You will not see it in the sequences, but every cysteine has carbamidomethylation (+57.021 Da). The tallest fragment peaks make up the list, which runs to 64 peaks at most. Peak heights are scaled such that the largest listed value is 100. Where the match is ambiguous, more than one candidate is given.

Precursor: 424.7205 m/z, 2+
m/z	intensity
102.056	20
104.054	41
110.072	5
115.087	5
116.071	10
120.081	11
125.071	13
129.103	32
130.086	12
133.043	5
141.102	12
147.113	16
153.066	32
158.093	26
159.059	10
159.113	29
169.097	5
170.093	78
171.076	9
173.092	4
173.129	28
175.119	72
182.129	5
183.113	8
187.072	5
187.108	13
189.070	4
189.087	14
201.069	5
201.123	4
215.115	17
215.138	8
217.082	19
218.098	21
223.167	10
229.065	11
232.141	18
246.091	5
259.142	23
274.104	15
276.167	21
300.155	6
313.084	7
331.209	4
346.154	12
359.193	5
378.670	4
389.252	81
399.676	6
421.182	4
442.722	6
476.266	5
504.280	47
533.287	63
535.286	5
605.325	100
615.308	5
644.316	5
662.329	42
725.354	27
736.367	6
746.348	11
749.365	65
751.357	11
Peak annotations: y1 at 175.119; y2 at 232.141; y4 at 476.266; y5 at 533.287; y6 at 662.329; y7 at 749.365; b2 at 187.108; y1-NH3 at 158.093; y2-NH3 at 215.115; y3-NH3 at 346.154; y6-H2O at 644.316; b2-H2O at 169.097; a2 at 159.113; int(SEG) at 274.104; int(EGL) at 300.155; imm(E) at 102.056; imm(M) at 104.054
Peptide matches:
1. VSEGLMGR (near certain)
PTMs: none
Calculated mass: 847.4222 Da
Error: +5.0 ppm
Bond coverage: 6 of 7
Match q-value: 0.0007
Protein: V-type ATP synthase beta chain (atpB, A0A0B7GQB5)
Position in protein: 82-89
Residues whose order the peaks leave open: L5-M6
Likely also present: NMTDLTR (2+), giving b2 at 246.091; y2 at 276.167; y3 at 389.252; y4 at 504.280; y5 at 605.325; y6 at 736.367

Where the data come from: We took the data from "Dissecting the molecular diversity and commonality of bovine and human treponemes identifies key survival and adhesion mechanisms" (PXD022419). Conditions of this sample: material: cell pellet. Peptides were produced with trypsin as the protease. Instrument: Q Exactive.